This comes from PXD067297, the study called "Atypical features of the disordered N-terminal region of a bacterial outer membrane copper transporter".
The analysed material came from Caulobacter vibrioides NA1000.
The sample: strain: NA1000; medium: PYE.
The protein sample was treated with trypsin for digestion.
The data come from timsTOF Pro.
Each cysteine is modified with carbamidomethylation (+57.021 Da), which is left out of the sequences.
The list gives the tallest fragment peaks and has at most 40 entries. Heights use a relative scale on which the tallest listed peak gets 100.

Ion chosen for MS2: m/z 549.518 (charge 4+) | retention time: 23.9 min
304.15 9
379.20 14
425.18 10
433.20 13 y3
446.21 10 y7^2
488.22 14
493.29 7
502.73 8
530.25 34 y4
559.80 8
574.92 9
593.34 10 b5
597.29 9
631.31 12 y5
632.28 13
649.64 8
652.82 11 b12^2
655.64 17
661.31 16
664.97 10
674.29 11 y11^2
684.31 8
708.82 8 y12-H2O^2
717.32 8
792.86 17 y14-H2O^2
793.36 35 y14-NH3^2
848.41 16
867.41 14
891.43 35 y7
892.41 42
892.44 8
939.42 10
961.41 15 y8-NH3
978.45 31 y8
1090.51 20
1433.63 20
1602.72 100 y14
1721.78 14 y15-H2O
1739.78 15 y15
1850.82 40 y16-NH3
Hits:
1. TLIQHPASMTHSPYTPEER: very likely, 90%
PTMs: none
Calculated mass: 2194.0477 Da
Backbone bonds with an ion: 8 of 18
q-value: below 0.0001
Precursor neutral mass: 2194.043 Da
Peptide ends: one end was not made by the enzyme
Residues the ladder does not order: T1-Q4, P6-S8, M9-H11, P13-Y14, E17-R19